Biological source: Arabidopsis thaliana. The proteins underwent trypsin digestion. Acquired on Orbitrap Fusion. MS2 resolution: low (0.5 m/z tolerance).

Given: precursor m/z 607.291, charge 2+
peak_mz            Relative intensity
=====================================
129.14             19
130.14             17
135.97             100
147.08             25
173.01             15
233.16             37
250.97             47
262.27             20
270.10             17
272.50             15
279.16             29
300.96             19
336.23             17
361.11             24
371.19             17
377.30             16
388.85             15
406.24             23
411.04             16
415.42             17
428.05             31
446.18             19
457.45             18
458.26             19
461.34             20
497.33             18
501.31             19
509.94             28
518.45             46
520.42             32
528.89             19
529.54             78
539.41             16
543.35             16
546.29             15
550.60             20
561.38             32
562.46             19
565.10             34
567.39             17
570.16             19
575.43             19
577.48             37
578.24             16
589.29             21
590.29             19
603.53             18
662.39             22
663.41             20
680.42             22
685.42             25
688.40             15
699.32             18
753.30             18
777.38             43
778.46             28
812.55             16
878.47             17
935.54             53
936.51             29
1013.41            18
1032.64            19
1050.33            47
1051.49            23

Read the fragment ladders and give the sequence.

The precursor at m/z 607.291, charge 2+, has a neutral mass of 1212.567 Da.

y fragments, read from the C-terminus, starting with one water and one proton (19.018):
y1 147.08: +128.06 = K/Q
y3 377.30: +230.22 = a gap (could be D + D, or E + T, or M + V, in either order)
y5 561.38: +184.08 = a gap (could be A + L/I, or P + S, in either order)
y6 662.39: +101.01 = T
y7 777.38: +114.99 = D
y8 878.47: +101.09 = T
y9 935.54: +57.07 = G
y10 1050.33: +114.79 = D
End of the y ladder to MH+: 163.24 = Y

b ladder from the N-terminus, baseline proton = 1.007:
b2 279.16: +278.15 = a gap (could be D + Y, or F + M, or M + M(+15.99), in either order)
b3 336.23: +57.07 = G

Partial sequence: YDGTDT[184.08][230.22](K/Q).

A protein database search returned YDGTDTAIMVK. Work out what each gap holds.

AI weighs 184.121, for the gap of 184.08.
MV weighs 230.109, for the gap of 230.22.
Total: 1212.570 Da calculated, 1212.567 Da from the precursor.

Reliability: 0.99
Peaks accounted for: 129.14 [y1-H2O] | 147.08 [y1] | 250.97 [a2] | 279.16 [b2] | 336.23 [b3] | 377.30 [y3] | 561.38 [y5] | 662.39 [y6] | 777.38 [y7] | 778.46 [y7 13C] | 878.47 [y8] | 935.54 [y9] | 936.51 [y9 13C] | 1050.33 [y10] | 1051.49 [y10 13C]